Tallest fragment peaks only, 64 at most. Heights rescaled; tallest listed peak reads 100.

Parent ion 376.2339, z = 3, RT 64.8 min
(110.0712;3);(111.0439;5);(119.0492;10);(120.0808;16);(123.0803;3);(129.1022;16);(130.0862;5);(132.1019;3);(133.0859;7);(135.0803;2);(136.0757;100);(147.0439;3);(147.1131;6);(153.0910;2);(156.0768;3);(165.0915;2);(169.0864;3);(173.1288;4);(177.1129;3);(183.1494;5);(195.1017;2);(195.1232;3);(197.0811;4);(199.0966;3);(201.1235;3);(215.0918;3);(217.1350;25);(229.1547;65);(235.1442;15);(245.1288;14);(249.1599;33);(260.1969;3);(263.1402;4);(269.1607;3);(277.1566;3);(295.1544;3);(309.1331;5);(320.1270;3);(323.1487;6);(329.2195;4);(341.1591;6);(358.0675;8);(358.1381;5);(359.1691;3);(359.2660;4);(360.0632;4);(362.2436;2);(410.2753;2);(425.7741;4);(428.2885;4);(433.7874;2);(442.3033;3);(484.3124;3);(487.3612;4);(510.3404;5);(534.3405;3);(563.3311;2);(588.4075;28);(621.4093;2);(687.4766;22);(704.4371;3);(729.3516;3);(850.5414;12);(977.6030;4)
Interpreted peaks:
y1+ +K	147.11
y2+ +L	260.20
y3+ +V	359.27
y4+ +K	487.36
y5+ +T	588.41
y6+ +V	687.48
y7+ +Y	850.54
y7++	425.77
b2+ +YL	277.16
y1-H2O+	129.10
y1-NH3+	130.09
a2+	249.16
int VT-CO	173.13
int VT	201.12
int YV-CO	235.14
int YV	263.14
int VTK	329.22
int VTKV	428.29
int TKVL	442.30
imm(Y)	136.08
Top candidate: YLYVTKVLK [high]
Molecular formula: C56H91N11O13
Monoisotopic mass: 1125.6798 Da
Share of listed intensity explained: 51%
Protein's organism: Homo sapiens
Stretches of unproven order: Y1-L2

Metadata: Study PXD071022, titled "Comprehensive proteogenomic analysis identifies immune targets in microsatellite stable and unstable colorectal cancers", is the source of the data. Taxon: Homo sapiens. Sample details: material: primary tumor tissue (colon); clinical group: colorectal adenocarcinoma; extract: HLA class I peptides (W6/32 immunoprecipitation). Peptides analyzed as is, no protease digest. MS/MS acquired on Orbitrap Ascend.